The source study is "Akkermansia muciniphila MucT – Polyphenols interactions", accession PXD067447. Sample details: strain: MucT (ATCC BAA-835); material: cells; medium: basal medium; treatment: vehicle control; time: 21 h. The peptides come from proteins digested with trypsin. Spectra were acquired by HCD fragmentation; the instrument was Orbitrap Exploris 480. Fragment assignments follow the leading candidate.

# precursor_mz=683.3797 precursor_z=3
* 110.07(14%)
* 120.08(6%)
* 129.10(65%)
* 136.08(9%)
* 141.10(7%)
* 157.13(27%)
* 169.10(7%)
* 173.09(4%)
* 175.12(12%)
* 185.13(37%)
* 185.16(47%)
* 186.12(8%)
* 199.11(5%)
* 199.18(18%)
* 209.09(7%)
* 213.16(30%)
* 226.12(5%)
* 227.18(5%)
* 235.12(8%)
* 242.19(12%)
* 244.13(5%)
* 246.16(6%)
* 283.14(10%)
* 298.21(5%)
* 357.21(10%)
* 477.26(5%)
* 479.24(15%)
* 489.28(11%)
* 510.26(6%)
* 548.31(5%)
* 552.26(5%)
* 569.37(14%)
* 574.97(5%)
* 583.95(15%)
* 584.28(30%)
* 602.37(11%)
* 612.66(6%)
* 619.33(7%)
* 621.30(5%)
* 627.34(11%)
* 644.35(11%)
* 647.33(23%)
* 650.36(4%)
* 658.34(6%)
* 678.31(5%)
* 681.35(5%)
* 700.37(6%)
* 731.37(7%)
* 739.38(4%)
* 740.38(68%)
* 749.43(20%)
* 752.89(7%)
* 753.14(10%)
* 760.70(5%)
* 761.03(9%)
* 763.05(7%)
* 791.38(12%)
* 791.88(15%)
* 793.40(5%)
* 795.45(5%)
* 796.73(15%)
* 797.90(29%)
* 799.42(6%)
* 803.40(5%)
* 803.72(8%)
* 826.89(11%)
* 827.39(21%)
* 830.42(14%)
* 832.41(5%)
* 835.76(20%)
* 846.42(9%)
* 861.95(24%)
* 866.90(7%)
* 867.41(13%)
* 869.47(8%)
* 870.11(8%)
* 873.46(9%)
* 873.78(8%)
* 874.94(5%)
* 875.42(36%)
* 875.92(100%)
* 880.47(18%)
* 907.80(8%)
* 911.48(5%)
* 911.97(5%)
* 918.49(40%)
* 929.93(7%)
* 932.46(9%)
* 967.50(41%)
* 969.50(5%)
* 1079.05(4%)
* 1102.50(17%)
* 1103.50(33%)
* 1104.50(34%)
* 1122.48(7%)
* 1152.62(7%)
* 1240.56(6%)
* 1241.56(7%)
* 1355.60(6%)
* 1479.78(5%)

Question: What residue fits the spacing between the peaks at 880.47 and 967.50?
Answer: The gap amounts to 87.03; the matching residue is serine (S) at residue mass 87.03.

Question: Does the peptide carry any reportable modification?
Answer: The answer is no.

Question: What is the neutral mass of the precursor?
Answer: By the relation M = (m/z − 1.00728) × 3, M is 2047.117 Da.

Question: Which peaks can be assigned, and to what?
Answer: y(1) 175.12, y(4) 489.28, y(5) 602.37, y(6) 749.43, y(7) 880.47, y(8) 967.50, y(9)^2 548.31, y(10) 1152.62, y(11)^2 627.34, y(13)^2 740.38, y(14)^2 797.90, y(15)^2 861.95, y(15)^3 574.97, y(16)^2 918.49, y(16)^3 612.66, b(2) 213.16, b(5) 569.37, b(7) 795.45, b(12)^2 650.36, y(13)-18^2 731.37, a(2) 185.16, int LKD 357.21, Imm-F 120.08

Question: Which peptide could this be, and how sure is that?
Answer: VILKDPETGKSMFLNLSR
Certainty: confident